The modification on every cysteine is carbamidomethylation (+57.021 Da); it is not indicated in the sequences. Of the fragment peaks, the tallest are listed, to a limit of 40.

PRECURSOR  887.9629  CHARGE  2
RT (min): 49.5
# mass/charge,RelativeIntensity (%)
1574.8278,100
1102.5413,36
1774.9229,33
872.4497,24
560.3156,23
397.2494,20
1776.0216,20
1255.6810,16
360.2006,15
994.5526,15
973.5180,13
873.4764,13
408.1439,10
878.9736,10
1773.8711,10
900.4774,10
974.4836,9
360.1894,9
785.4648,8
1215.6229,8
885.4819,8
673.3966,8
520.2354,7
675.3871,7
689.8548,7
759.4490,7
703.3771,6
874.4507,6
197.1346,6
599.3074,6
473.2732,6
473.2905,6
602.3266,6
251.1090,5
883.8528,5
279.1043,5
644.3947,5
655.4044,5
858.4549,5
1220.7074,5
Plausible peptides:
  SLPVYIETPICNVNR (good, 90%)
Formula: C78H127N21O24S; Backbone bonds with an ion: 6 of 14; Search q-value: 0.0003; Observed mass: 1773.911 Da
Annotated peaks: {"b4": 397.25, "b5": 560.32, "y10-H2O^2": 599.31, "int. PVYIE": 602.33, "b6": 673.40, "y11^2": 689.85, "int. PVYIET": 703.38, "y7": 872.45, "precursor-H2O^2": 878.97, "b8-H2O": 885.48, "y8": 973.52, "y9": 1102.54, "y10": 1215.62, "y13": 1574.83}

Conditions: Organism of origin: Arabidopsis thaliana. The digesting enzyme was trypsin. Recorded with CID fragmentation (instrument: timsTOF Pro).